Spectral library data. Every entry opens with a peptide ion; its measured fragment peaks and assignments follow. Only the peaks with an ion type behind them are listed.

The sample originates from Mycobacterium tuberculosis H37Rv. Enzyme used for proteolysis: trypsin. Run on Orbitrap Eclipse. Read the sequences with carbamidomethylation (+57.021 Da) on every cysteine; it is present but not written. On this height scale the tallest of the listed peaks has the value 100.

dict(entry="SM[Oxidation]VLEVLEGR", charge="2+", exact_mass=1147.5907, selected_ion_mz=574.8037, peaks=[(158.092, 11, "y1-NH3"), (171.076, 20, "b2-CH4SO"), (175.119, 56, "y1"), (232.141, 20, "y2"), (235.075, 76, "b2"), (334.145, 39, "b3"), (361.180, 10, "y3"), (474.267, 26, "y4"), (542.805, 14, "parent-CH4SO^2"), (702.382, 62, "y6"), (815.466, 100, "y7"), (914.531, 92, "y8")])
Probability: 99%

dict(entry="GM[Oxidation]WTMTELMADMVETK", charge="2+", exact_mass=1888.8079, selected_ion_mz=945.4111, peaks=[(129.102, 25, "y1-H2O"), (130.086, 15, "y1-NH3"), (141.065, 14, "b2-CH4SO"), (147.113, 22, "y1"), (159.091, 100, "imm. W"), (205.064, 72, "b2"), (230.149, 12, "y2-H2O"), (248.160, 70, "y2"), (318.112, 43, "internal MAD"), (327.146, 20, "b3-CH4SO"), (344.182, 29, "internal TEL"), (359.193, 68, "y3-H2O"), (362.138, 12, "internal MTE"), (377.205, 37, "y3"), (391.145, 18, "b3"), (431.195, 16, "internal LMAD"), (474.183, 17, "b4-H2O"), (476.272, 42, "y4"), (492.195, 16, "b4"), (559.231, 12, "b5-CH4SO"), (607.312, 66, "y5"), (722.343, 36, "y6"), (793.373, 61, "y7"), (924.420, 67, "y8"), (948.399, 13, "b8-H2O"), (1037.500, 43, "y9"), (1166.547, 28, "y10"), (1250.557, 21, "y11-NH3"), (1267.591, 57, "y11"), (1499.659, 14, "y13")])
Probability: 99%

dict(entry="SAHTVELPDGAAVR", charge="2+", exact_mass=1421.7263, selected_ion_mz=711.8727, peaks=[(110.071, 32, "imm. H"), (175.119, 34, "y1"), (278.126, 16, "b3-H2O"), (296.136, 48, "b3"), (379.172, 20, "b4-H2O"), (397.185, 31, "b4"), (473.284, 71, "y5"), (478.244, 28, "b5-H2O"), (505.272, 22, "y10-NH3^2"), (607.280, 13, "b6-H2O"), (623.834, 81, "y12-H2O^2"), (625.294, 26, "b6"), (632.839, 45, "y12^2"), (685.365, 100, "y7"), (738.377, 24, "b7"), (798.452, 45, "y8"), (927.493, 98, "y9"), (1026.563, 81, "y10"), (1127.607, 96, "y11")])
Probability: 99%